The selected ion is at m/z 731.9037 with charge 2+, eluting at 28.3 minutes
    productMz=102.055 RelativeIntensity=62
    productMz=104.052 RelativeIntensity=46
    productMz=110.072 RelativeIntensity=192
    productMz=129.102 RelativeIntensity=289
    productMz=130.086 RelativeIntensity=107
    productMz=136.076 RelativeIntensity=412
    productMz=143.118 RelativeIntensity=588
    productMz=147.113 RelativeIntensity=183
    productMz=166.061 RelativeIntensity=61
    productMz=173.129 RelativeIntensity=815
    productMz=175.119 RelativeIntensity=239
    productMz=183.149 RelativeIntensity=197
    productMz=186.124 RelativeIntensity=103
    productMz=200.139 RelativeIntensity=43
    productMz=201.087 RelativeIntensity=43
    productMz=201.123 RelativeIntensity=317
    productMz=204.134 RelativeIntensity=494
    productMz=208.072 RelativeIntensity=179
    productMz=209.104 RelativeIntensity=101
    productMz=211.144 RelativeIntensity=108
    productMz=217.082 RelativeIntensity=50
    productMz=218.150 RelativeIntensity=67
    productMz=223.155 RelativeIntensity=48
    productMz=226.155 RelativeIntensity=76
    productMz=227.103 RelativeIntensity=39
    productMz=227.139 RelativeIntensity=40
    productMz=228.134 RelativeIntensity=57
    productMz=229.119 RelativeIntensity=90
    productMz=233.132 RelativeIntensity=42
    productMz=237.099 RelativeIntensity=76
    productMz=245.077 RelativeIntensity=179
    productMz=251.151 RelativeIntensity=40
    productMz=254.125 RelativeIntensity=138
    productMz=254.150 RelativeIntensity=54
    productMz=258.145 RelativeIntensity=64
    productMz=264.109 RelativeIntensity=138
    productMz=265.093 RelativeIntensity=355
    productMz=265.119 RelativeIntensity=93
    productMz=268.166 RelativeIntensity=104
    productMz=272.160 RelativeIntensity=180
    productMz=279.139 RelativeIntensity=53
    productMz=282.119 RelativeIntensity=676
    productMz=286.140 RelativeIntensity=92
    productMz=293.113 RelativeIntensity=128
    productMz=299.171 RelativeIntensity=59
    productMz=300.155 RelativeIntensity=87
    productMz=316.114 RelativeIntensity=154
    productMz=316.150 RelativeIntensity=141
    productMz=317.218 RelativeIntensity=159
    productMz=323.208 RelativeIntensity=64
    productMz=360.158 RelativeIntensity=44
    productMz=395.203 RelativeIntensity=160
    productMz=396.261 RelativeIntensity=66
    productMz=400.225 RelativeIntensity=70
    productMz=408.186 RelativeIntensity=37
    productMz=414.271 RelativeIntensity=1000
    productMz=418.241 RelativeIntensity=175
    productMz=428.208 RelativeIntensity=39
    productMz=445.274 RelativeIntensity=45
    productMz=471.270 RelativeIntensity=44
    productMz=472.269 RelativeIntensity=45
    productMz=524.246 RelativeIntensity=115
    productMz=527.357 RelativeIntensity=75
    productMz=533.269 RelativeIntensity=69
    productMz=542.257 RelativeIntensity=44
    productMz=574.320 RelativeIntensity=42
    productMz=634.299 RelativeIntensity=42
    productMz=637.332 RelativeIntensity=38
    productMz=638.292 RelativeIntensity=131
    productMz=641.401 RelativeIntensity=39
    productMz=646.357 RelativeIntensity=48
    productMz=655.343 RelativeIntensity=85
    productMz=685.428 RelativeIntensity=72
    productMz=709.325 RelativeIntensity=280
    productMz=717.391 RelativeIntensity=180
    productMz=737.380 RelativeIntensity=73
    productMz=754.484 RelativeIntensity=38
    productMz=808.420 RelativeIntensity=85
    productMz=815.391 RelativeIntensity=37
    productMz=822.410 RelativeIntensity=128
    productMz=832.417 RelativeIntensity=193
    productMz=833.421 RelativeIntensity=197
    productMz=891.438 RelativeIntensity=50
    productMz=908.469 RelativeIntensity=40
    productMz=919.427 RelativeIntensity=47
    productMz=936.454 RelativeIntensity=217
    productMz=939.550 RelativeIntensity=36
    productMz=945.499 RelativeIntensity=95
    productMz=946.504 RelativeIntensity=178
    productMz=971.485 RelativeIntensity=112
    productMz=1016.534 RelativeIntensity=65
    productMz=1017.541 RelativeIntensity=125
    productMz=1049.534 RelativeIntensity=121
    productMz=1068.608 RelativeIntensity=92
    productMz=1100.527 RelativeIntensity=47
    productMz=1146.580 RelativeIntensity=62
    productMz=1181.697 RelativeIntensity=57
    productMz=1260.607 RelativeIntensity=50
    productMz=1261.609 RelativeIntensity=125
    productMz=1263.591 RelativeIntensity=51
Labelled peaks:
414.27 y4
282.12 b2
204.13 y2
129.10 y1-H2O
709.33 b6
936.45 b8
110.07 imm(H)
147.11 y1
395.20 b3
317.22 y3
254.13 a2
264.11 b2-H2O
638.29 b5
822.41 b7
1049.53 b9
524.25 b4
130.09 y1-NH3
268.17 int. PLG
186.12 y2-H2O
1068.61 y10
527.36 y5
396.26 y4-H2O
1146.58 b10
102.06 imm(E)
299.17 int. NAL
1181.70 y11
919.43 b8-NH3
641.40 y6
754.48 y7
939.55 y9
Ranking:
#1 [Carbamidomethyl]-SHIENALNIPLGK, weak, 40%
#2 SH[Carbamidomethyl]IENALNIPLGK, very weak, 30%
These differ only in where the modification sits.
Neutral mass: 1461.793 Da

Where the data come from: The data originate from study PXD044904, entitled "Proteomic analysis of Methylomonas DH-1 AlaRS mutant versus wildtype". Biological source: Methylomonas sp. Experimental condition: strain: DH-1; material: cells; medium: nitrate mineral salts medium with 20% methane. Digestion: trypsin. Fragmentation: HCD; instrument: Q Exactive Plus.